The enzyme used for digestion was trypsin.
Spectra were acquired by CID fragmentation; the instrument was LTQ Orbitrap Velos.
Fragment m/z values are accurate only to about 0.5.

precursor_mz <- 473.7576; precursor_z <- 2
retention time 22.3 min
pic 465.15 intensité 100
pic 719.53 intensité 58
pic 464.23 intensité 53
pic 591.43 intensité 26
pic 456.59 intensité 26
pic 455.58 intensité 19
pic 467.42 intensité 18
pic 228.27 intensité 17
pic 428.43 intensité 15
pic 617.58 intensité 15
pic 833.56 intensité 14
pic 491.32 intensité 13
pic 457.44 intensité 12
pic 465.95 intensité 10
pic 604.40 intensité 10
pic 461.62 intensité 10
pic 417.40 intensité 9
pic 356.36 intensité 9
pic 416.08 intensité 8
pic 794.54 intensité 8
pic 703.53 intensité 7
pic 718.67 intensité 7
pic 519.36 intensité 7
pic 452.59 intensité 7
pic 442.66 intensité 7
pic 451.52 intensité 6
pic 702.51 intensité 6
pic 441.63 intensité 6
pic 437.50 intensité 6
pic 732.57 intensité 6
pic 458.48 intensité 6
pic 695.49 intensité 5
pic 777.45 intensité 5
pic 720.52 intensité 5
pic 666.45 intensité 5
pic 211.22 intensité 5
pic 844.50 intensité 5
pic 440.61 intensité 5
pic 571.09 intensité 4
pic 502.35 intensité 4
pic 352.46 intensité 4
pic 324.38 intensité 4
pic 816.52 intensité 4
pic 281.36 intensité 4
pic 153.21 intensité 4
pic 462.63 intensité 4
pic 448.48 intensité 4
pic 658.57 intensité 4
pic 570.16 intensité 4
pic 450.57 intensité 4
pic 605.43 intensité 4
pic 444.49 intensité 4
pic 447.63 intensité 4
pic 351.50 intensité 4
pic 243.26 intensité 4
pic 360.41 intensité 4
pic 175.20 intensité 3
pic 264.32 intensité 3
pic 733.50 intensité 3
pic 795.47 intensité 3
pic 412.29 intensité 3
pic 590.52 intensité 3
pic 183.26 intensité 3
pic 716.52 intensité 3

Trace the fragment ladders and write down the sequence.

Taking the precursor at m/z 473.7576 with its charge of 2+, we get a neutral mass of 945.501 Da.

y ions read from the C-terminal end; the starting point is water plus a proton (19.018):
y? 153.21: +134.19 = a gap (residues unknown)
y? 281.36: +128.15 = K/Q
y? 428.43: +147.07 = F
y? 591.43: +163.00 = Y
y? 719.53: +128.10 = K/Q
y? 833.56: +114.03 = N
How far from the last y ion to MH+? 112.95 = L/I

For the b series, read from the N-terminus and start from a proton (1.007):
b2 228.27: +227.26 = a gap (could be A + R, or K/Q + V, or L/I + N, in either order)
b3 356.36: +128.09 = K/Q
b4 519.36: +163.00 = Y
b5 666.45: +147.09 = F
b6 794.54: +128.09 = K/Q
Step from the last b ion to MH+ less water: 133.96 = a gap (residues unknown)

Reading, N- to C-terminus: LN(K/Q)YF(K/Q)[134.19] (unresolved stretches are given as masses). L stands for leucine or isoleucine, which have the same mass.

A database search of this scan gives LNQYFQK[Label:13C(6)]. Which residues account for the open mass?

134.19: K[Label:13C(6)], 134.115 by calculation
Its calculated mass is 945.502 Da, and the precursor gives 945.501.

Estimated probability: 99%
Peak identities: 153.21 is y1, 281.36 is y2, 428.43 is y3, 591.43 is y4, 719.53 is y5, 833.56 is y6, 417.40 is y6++, 228.27 is b2, 356.36 is b3, 519.36 is b4, 666.45 is b5, 794.54 is b6, 264.32 is y2-NH3, 702.51 is y5-NH3, 816.52 is y6-NH3, 211.22 is b2-NH3, 502.35 is b4-NH3, 777.45 is b6-NH3, 465.15 is p-H2O++, 720.52 is y5 isotope, 795.47 is b6 isotope